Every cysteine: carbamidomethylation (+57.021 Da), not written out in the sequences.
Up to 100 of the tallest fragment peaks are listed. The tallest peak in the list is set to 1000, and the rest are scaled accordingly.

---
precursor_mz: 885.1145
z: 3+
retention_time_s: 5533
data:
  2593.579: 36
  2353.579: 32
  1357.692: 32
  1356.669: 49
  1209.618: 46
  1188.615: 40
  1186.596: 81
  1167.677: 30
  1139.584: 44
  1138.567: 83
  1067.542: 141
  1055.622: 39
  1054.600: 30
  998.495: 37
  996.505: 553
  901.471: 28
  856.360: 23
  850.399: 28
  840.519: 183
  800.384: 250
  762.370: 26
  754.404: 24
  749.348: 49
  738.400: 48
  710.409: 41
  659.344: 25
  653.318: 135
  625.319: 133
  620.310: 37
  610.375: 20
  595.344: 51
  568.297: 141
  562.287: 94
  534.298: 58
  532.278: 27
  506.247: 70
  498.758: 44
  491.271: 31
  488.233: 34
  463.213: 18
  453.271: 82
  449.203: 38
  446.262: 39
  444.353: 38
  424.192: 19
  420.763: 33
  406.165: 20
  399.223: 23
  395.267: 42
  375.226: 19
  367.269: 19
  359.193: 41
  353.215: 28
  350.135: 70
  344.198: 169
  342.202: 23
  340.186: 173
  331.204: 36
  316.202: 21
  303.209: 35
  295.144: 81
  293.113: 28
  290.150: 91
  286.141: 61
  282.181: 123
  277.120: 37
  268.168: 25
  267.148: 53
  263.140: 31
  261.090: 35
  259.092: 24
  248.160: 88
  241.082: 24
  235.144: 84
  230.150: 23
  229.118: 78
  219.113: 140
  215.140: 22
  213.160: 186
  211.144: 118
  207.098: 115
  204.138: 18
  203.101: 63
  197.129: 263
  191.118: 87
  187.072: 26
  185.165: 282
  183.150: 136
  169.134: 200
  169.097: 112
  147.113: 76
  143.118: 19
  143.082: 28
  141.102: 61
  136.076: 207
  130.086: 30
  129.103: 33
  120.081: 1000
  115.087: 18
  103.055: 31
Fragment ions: 147.113 (y(1)), 375.226 (y(3)), 446.262 (y(4)), 840.519 (y(8)), 420.763 (y(8)^2), 263.140 (b(2)), 762.370 (b(6)), 129.103 (y(1)-H2O), 130.086 (y(1)-NH3), 235.144 (a(2)), 136.076 (imm Y)
Candidate sequences:
* VYEEQISMMEM(+15.99)VLDVPAIIAEVK [weak]
* VYEEQISM(+15.99)MEMVLDVPAIIAEVK [very weak]
* VYEEQISMM(+15.99)EMVLDVPAIIAEVK [very weak]
Localization is not certain.
From protein: Glycine/sarcosine/betaine reductase complex component A (HMPREF9195_02118, A0AA87TE84) | Position in protein: 76-98 | Precursor neutral mass: 2652.322 Da
Probably mixed in: IVEGYPIELDGIFAAAPVFFEETK (3+), giving 213.160 (b(2)), 248.160 (y(2)), 342.202 (b(3)), 399.223 (b(4)), 506.247 (y(4)), 562.287 (b(5)), 653.318 (y(5)), 659.344 (b(6)), 800.384 (y(6)), 901.471 (b(8)), 996.505 (y(8)), 1067.542 (y(9)), 1186.596 (b(11)), 1209.618 (y(11))

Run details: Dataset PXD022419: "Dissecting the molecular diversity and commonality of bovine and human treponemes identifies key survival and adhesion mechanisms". The sample: material: cell pellet. The proteins had been digested by trypsin. The experiment used Q Exactive as its mass spectrometer.